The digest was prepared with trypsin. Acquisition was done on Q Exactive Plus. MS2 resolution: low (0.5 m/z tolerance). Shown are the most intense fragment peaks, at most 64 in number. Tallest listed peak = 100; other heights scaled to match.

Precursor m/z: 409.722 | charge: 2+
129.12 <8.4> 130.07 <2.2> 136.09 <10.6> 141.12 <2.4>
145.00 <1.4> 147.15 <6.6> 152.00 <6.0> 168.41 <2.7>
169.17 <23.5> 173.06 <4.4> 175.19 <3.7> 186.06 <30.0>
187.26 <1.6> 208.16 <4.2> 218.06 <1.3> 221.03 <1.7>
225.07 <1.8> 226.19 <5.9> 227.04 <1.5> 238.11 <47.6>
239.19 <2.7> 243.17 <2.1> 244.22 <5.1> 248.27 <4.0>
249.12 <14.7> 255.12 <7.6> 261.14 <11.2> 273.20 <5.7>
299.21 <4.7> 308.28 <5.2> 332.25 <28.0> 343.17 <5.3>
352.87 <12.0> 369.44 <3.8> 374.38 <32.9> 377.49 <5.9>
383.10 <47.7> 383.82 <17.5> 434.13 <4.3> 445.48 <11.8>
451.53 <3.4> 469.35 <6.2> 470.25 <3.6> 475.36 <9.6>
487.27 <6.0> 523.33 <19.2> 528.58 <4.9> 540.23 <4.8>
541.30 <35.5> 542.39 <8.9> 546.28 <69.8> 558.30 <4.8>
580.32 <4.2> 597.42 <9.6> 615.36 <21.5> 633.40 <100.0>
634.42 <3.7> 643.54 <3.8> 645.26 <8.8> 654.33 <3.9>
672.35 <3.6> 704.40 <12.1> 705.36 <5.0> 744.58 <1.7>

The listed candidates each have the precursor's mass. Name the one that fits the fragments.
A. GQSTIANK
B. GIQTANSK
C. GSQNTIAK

GQSTIANK, choice A. Per candidate, the matched b and y ions number 12 for A, 4 for B and 6 for C.

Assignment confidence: confident
Fragment ions: 633.40 [y6], 546.28 [y5], 541.30 [b6-NH3], 374.38 [b4], 186.06 [b2], 332.25 [y3], 169.17 [b2-NH3], 615.36 [y6-H2O], 445.48 [y4], 261.14 [y2], 542.39 [b6-NH3 iso1], 129.12 [y1-H2O], 255.12 [b3-H2O], 147.15 [y1], 469.35 [b5-H2O], 487.27 [b5], 273.20 [b3], 244.22 [y2-NH3], 540.23 [b6-H2O], 558.30 [b6], 654.33 [b7-H2O], 634.42 [y6 iso1], 672.35 [b7], 243.17 [y2-H2O]